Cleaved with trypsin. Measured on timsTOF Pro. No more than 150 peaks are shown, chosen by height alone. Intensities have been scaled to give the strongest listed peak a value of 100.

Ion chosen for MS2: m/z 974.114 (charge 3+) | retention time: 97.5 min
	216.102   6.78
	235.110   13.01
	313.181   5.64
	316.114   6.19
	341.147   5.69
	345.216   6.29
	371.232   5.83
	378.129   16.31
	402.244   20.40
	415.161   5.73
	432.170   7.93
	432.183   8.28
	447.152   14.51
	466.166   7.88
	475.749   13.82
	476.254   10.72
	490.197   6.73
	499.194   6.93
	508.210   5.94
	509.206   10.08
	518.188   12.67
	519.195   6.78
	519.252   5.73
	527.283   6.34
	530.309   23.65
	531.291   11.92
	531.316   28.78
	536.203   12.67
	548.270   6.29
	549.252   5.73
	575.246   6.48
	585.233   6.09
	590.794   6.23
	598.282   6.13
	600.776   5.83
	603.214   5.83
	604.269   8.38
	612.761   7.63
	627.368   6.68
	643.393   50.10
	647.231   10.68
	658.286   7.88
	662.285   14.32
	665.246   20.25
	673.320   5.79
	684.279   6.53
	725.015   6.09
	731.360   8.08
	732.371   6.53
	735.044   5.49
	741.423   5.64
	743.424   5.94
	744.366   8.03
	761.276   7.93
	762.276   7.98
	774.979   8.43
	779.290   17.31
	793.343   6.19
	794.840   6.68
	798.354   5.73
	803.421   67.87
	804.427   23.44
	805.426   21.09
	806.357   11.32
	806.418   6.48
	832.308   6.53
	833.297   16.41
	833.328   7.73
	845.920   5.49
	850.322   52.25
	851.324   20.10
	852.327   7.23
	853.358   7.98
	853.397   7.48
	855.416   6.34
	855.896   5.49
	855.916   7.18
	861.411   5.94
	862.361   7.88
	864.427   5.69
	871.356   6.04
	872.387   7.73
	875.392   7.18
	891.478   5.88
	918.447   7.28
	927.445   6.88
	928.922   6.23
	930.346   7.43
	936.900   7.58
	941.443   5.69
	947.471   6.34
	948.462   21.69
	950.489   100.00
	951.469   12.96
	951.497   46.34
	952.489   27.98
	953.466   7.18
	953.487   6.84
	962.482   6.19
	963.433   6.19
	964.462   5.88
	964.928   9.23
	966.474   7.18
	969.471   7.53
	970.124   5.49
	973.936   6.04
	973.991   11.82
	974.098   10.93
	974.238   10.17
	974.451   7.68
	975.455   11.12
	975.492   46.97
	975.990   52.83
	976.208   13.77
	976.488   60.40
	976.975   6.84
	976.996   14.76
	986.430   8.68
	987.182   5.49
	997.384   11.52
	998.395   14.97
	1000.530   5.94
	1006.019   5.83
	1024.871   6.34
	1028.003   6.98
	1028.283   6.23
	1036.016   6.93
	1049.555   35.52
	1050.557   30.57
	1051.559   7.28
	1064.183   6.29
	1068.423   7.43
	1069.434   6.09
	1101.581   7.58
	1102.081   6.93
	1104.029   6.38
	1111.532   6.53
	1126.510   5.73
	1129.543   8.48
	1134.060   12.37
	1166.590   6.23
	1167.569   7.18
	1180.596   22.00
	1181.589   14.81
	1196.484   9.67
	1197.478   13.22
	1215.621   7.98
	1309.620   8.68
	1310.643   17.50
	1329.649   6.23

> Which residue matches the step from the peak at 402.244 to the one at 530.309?
A difference of 128.065 is observed; it matches glutamine (Q), residue mass 128.059.

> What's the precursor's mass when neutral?
2919.320 Da. Working: subtract the proton mass 1.00728 from the m/z, then multiply by 3.

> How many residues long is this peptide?
Peptide length = 25 residues.

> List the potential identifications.
DFDSAENAFAQLSNTEMVFC[+57.0215]LQNLR 99%

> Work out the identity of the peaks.
235.11 = a2, 378.13 = b3, 402.24 = y3, 432.17 = SNTE internal, 447.15 = b4-H2O, 475.75 = y7^2+, 476.25 = y7^2+ 13C, 518.19 = b5-H2O, 519.20 = b5-H2O 13C, 530.31 = y4, 536.20 = b5, 549.25 = FC[+57.0215]LQ internal, 590.79 = y9^2+, 643.39 = y5, 647.23 = b6-H2O, 665.25 = b6, 761.28 = b7-H2O, 779.29 = b7, 803.42 = y6, 804.43 = y6 13C, 805.43 = y6 13C2, 832.31 = b8-H2O, 833.30 = b8-NH3, 850.32 = b8, 851.32 = b8 13C, 852.33 = b8 13C2, 918.45 = y15-NH3^2+, 950.49 = y7, 951.50 = y7 13C, 953.47 = y16-H2O^2+, 962.48 = y16^2+, 997.38 = b9, 1036.02 = y17^2+, 1049.56 = y8, 1050.56 = y8 13C, 1051.56 = y8 13C2, 1068.42 = b10, 1069.43 = b10 13C, 1180.60 = y9, 1181.59 = y9 13C, 1196.48 = b11, 1197.48 = b11 13C, 1309.62 = y10

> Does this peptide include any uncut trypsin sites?
No site was missed.